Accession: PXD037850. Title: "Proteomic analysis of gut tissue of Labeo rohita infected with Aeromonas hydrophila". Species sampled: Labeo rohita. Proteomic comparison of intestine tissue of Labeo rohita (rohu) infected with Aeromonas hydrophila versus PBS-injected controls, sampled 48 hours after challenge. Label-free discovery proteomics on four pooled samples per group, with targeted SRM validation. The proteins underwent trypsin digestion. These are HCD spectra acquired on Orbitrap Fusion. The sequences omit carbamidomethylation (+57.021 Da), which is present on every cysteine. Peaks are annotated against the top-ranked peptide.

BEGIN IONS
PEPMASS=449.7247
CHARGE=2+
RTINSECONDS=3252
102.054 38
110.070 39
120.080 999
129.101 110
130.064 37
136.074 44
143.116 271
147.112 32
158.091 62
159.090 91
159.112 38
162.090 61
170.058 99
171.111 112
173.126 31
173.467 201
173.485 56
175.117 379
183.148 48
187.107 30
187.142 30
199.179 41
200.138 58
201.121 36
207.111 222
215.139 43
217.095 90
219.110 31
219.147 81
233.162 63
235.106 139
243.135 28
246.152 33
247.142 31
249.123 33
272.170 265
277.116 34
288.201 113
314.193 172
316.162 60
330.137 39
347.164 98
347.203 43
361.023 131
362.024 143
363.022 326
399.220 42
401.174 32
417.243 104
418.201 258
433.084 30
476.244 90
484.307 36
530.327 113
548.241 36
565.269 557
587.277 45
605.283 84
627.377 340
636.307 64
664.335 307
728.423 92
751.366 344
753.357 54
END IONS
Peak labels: 175.12 (y1+ +R), 347.16 (y3+ +GD), 418.20 (y4+ +A), 565.27 (y5+ +F), 664.34 (y6+ +V), 751.37 (y7+ +S), 235.11 (b2+ +FS), 158.09 (y1-NH3+), 330.14 (y3-NH3+), 401.17 (y4-NH3+), 548.24 (y5-NH3+), 217.10 (b2-H2O+), 316.16 (b3-H2O+), 207.11 (a2+), 159.11 (int(SV-CO)), 187.11 (int(SV)), 219.11 (int(FA)), 219.15 (int(VF-CO)), 247.14 (int(VF)), 120.08 (imm F)
Candidate sequences:
* FSVFAGDR (99%)
Chemical formula: C41H59N11O12 | Mass error: +0.4 ppm | Intensity explained: 49% | Cleavages seen: 6 of 7 | Observed mass: 897.435 Da | Residues whose order the peaks leave open: G6-D7
Looks chimeric with: LKELIFEETAR, charge 3, m/z 450.25; its peaks: 246.15 (y2+), 347.20 (y3+), 476.24 (y4+), 484.31 (b4+), 605.28 (y5+)